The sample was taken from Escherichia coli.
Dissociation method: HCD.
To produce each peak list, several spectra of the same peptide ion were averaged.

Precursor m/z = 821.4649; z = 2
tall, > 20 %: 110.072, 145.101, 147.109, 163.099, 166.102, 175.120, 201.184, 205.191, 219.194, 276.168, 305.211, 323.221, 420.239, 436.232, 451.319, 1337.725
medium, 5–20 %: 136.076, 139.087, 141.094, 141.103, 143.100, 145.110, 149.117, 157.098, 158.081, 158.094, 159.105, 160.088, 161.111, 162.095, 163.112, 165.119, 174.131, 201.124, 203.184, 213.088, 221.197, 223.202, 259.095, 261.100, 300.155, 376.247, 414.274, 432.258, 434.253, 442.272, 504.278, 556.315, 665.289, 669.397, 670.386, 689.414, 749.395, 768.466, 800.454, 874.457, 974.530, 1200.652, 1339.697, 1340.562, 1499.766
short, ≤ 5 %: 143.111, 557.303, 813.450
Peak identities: 110.072: imm H; 158.094: y1-NH3; 175.120: y1; 276.168: y2; 300.155: int(IAD); 305.211: intact tag; 414.274: a1; 442.272: b1; 504.278: y4; 556.315: b2; 669.397: b3; 768.466: b4; 874.457: y8; 1200.652: y11
Rank 1: [+304.2054]-HNIVAIADIDTR (99%)
Mods: an iTRAQ 8-plex tag on the N-terminus
Chemical formula: C64[13C]7H120N21[15N]O22
Monoisotopic mass: 1640.9153 Da
Matched intensity: 27%
Bonds covered: 7 of 11